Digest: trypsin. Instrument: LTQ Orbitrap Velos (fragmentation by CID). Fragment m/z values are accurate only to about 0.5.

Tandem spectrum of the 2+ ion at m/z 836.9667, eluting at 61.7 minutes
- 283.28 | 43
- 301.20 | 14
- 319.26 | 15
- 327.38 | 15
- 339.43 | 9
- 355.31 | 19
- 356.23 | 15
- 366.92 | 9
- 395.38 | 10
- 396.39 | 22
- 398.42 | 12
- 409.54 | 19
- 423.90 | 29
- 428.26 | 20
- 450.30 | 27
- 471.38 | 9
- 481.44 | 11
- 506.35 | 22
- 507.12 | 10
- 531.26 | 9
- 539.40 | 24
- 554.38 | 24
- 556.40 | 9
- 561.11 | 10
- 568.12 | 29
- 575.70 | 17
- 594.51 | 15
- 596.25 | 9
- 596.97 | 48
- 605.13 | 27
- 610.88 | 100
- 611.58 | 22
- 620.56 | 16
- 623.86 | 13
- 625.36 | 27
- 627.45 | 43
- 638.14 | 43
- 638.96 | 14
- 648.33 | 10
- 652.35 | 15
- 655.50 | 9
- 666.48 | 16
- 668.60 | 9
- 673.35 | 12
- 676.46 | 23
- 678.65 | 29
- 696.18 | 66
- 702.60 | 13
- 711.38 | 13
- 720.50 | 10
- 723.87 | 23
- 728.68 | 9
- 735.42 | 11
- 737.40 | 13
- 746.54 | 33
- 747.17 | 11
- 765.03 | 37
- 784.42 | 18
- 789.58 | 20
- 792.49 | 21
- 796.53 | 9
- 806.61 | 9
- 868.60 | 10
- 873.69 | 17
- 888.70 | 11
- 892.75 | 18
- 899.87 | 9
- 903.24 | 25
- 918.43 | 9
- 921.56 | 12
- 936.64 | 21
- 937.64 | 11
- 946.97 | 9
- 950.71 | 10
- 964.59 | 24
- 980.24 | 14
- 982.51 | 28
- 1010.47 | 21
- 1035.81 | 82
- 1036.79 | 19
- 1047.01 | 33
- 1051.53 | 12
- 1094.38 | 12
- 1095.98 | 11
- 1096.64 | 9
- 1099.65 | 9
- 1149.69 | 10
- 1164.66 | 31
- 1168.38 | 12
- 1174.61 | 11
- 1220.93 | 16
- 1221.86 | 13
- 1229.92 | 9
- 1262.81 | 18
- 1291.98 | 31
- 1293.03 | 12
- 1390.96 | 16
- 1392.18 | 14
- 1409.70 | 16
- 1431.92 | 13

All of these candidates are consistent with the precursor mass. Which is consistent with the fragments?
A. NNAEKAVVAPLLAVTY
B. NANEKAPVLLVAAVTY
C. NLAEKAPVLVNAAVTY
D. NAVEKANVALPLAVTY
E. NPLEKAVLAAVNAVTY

C, sequence NLAEKAPVLVNAAVTY.

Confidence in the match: 99%
Peak assignments: {"283.28": "y2", "428.26": "b4", "539.40": "b5-NH3", "556.40": "b5", "610.88": "b12++", "627.45": "b6", "696.18": "b14++", "720.50": "y7-NH3", "737.40": "y7", "746.54": "b15++", "806.61": "b8-NH3", "936.64": "b9", "937.64": "b9 isotope", "1035.81": "b10", "1036.79": "b10 isotope", "1047.01": "y10", "1149.69": "b11", "1220.93": "b12", "1221.86": "b12 isotope", "1291.98": "b13", "1293.03": "b13 isotope", "1390.96": "b14"}